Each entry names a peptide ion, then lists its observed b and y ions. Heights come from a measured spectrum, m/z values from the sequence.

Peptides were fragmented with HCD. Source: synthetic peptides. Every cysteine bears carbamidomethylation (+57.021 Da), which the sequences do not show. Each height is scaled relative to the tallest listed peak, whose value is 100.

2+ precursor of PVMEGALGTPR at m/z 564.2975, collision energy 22
(197.128,55.0) = b2+; (272.172,11.0) = y2+; (328.169,16.0) = b3+; (373.219,8.0) = y3+; (430.241,26.0) = y4+; (457.212,24.0) = b4+
(466.237,7.0) = y9++; (514.233,4.0) = b5+; (515.771,3.0) = y10++; (543.325,15.0) = y5+; (585.270,11.0) = b6+; (614.362,9.0) = y6+
(671.383,36.0) = y7+; (698.354,16.0) = b7+; (755.376,4.0) = b8+; (800.426,31.0) = y8+; (856.423,6.0) = b9+; (931.467,100.0) = y9+
(1030.535,9.0) = y10+

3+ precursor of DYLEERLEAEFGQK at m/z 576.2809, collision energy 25
(279.098,19.0) = b2+; (392.182,4.0) = b3+; (479.261,2.0) = y4+; (539.288,3.0) = y9++; (603.809,13.0) = y10++; (608.304,1.0) = y5+
(668.331,53.0) = y11++; (679.341,4.0) = y6+; (724.873,100.0) = y12++; (806.404,2.0) = y13++; (808.384,1.0) = y7+

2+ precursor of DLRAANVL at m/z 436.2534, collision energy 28
(132.102,29.0) = y1+; (229.118,1.0) = b2+; (231.170,5.0) = y2+; (264.150,1.0) = b5++; (321.172,5.0) = b6++; (370.706,3.0) = b7++
(385.219,3.0) = b3+; (456.257,2.0) = b4+; (527.294,9.0) = b5+; (641.337,100.0) = b6+; (643.389,2.0) = y6+; (740.405,39.0) = b7+

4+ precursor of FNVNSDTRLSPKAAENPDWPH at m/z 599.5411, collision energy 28
(156.077,33.0) = y1+; (253.130,60.0) = y2+; (262.119,77.0) = b2+; (326.148,19.0) = y5++; (361.187,10.0) = b3+; (383.169,2.0) = y6++
(439.209,15.0) = y3+; (483.209,1.0) = y8++; (554.236,6.0) = y4+; (573.625,40.0) = y15+++; (611.967,3.0) = y16+++; (631.302,6.0) = y11++
(640.978,31.0) = y17+++; (651.289,36.0) = y5+; (677.289,3.0) = b6+; (678.992,60.0) = y18+++; (712.015,100.0) = y19+++; (750.030,45.0) = y20+++
(765.331,10.0) = y6+; (872.934,2.0) = b16++; (894.374,4.0) = y7+; (960.964,5.0) = y17++; (965.411,6.0) = y8+; (978.974,3.0) = b18++
(1017.985,6.0) = y18++; (1036.448,7.0) = y9+

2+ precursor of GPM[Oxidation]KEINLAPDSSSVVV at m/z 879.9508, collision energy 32
(118.086,2.0) = y1+; (155.081,2.0) = b2+; (217.155,45.0) = y2+; (302.117,9.0) = b3+; (316.223,2.0) = y3+; (430.212,17.0) = b4+
(485.755,11.0) = b9++; (534.281,3.0) = b10++; (559.254,21.0) = b5+; (591.795,4.0) = b11++; (635.311,7.0) = b12++; (672.339,51.0) = b6+
(678.827,4.0) = b13++; (771.877,4.0) = b15++; (786.381,17.0) = b7+; (789.399,24.0) = y8+; (821.411,2.0) = b16++; (860.436,7.0) = y9+
(899.466,35.0) = b8+; (970.503,100.0) = b9+; (1182.582,4.0) = b11+; (1269.614,2.0) = b12+; (1356.646,2.0) = b13+; (1443.678,4.0) = b14+
(1542.747,4.0) = b15+

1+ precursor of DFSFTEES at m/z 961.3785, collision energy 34
(106.050,17.5) = y1+; (263.103,100.0) = b2+; (350.135,100.0) = b3+; (497.203,7.5) = b4+; (598.251,30.0) = b5+; (612.251,7.5) = y5+
(727.293,7.5) = b6+

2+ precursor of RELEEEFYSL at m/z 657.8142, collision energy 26
(132.102,14.0) = y1+; (219.134,71.0) = y2+; (382.197,10.0) = y3+; (393.685,5.0) = b6++; (399.235,2.0) = b3+; (467.219,9.0) = b7++
(528.278,5.0) = b4+; (529.266,2.0) = y4+; (548.751,6.0) = b8++; (592.267,15.0) = b9++; (657.320,11.0) = b5+; (786.363,46.0) = b6+
(787.351,10.0) = y6+; (933.431,100.0) = b7+; (1096.495,80.0) = b8+; (1183.527,15.0) = b9+

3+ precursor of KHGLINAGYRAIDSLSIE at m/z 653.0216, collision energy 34
(148.060,100.0) = y1+; (261.145,30.0) = y2+; (266.161,12.0) = b2+; (436.267,3.0) = b4+; (549.351,3.0) = b5+; (591.331,7.0) = b11++
(647.873,5.0) = b12++; (705.386,19.0) = b13++; (748.902,29.0) = b14++; (776.404,11.0) = y7+; (791.452,12.0) = b8+; (805.444,17.0) = b15++
(817.941,2.0) = y15++; (847.441,4.0) = y8+; (848.960,28.0) = b16++; (905.502,4.0) = b17++

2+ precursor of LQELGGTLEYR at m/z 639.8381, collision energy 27
(175.119,4.0) = y1+; (242.150,83.0) = b2+; (338.182,13.0) = y2+; (371.193,54.0) = b3+; (454.745,2.0) = y8++; (467.225,7.0) = y3+
(484.277,8.0) = b4+; (541.298,2.0) = b5+; (580.309,7.0) = y4+; (583.296,6.0) = y10++; (681.357,6.0) = y5+; (738.378,18.0) = y6+
(795.400,85.0) = y7+; (908.484,45.0) = y8+; (1037.526,100.0) = y9+; (1165.585,2.0) = y10+

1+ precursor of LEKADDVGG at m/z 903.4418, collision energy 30
(243.134,22.0) = b2+; (371.229,21.0) = b3+; (442.266,73.0) = b4+; (557.293,67.0) = b5+; (661.315,72.0) = y7+; (672.320,90.0) = b6+
(771.388,100.0) = b7+; (790.358,17.0) = y8+; (828.410,22.0) = b8+